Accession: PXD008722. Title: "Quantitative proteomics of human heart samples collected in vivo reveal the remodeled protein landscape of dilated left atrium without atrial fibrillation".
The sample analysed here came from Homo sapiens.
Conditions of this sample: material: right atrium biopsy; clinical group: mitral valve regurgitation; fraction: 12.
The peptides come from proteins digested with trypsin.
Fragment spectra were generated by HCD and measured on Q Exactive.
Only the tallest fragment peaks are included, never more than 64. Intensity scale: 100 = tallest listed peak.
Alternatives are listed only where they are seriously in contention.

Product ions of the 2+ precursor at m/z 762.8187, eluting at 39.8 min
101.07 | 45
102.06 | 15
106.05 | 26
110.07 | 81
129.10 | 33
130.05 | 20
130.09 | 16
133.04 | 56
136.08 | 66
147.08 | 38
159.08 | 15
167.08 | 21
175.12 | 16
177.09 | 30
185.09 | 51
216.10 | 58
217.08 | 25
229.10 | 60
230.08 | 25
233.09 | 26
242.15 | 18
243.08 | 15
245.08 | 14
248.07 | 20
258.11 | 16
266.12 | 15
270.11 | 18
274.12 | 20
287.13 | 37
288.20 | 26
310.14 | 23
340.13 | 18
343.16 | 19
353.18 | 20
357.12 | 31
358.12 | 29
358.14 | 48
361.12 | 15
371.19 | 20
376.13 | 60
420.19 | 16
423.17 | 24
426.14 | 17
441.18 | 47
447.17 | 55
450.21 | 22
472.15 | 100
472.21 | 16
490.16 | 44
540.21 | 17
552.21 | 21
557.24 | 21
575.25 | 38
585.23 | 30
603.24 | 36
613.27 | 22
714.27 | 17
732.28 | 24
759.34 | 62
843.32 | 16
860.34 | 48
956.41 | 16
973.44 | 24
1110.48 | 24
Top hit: EMNDIEQIC(+57.02)SQAS
Conf.: 99%
Elemental formula: C59H97N17O26S2 | Calculated mass: 1523.6232 Da | Mass error: -0.2 ppm | Backbone bonds with an ion: 7 of 12 | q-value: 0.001 | From protein: Xaa-Pro aminopeptidase 3 (XPNPEP3, Q9NQH7) | Taxon: Homo sapiens
Identified fragments:
106.05	y1
177.09	y2
552.21	y5
490.16	b4
603.24	b5
732.28	b6
860.34	b7
973.44	b8
159.08	y2-H2O
287.13	y3-H2O
243.08	b2-H2O
357.12	b3-H2O
472.15	b4-H2O
585.23	b5-H2O
714.27	b6-H2O
843.32	b7-NH3
956.41	b8-NH3
102.06	a1
233.09	a2
575.25	a5
343.16	int(NDI)
353.18	int(IEQ-H2O)
358.12	int(C(+57.02)SQ-H2O)
361.12	int(MND)
371.19	int(IEQ)
376.13	int(C(+57.02)SQ)
447.17	int(C(+57.02)SQA)
472.21	int(NDIE)
101.07	immonium Q
133.04	immonium C(cam)